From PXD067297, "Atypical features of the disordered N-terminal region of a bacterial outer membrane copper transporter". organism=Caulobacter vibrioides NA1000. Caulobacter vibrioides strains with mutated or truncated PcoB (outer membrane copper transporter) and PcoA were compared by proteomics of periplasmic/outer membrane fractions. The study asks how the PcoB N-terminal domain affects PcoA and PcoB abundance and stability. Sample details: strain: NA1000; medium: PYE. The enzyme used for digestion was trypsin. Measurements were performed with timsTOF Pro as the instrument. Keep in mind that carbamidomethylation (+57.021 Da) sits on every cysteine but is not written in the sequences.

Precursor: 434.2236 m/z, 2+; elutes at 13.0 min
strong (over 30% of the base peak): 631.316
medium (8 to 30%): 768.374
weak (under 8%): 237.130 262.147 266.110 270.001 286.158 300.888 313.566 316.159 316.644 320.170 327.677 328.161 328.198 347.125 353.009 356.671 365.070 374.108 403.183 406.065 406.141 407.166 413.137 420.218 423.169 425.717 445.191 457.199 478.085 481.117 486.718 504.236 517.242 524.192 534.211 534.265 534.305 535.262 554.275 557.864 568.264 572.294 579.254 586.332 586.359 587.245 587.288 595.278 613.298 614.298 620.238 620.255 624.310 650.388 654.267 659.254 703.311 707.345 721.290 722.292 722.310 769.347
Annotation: 262.147 = y2+ +SR, 420.218 = y4+ +TG, 534.265 = y5+ +N, 631.316 = y6+ +P, 316.159 = y6++, 768.374 = y7+ +H, 237.130 = b2+ +VH, 403.183 = y4-NH3+, 517.242 = y5-NH3+, 613.298 = y6-H2O+, 614.298 = y6-NH3+, 425.717 = precursor-NH3++, 457.199 = int PNTGS
Hits: {"VHPNTGSR": "highly likely, 95%"}
Formula: C35H58N14O12
Calculated mass: 866.4359 Da
Precursor error: -3.7 ppm
Bond coverage: 5 of 7
Protein match: Small ribosomal subunit protein bS20 (rpsT, B8GWW4)
Location: 67-74
Species: Caulobacter vibrioides
Residues whose order the peaks leave open: T5-G6, S7-R8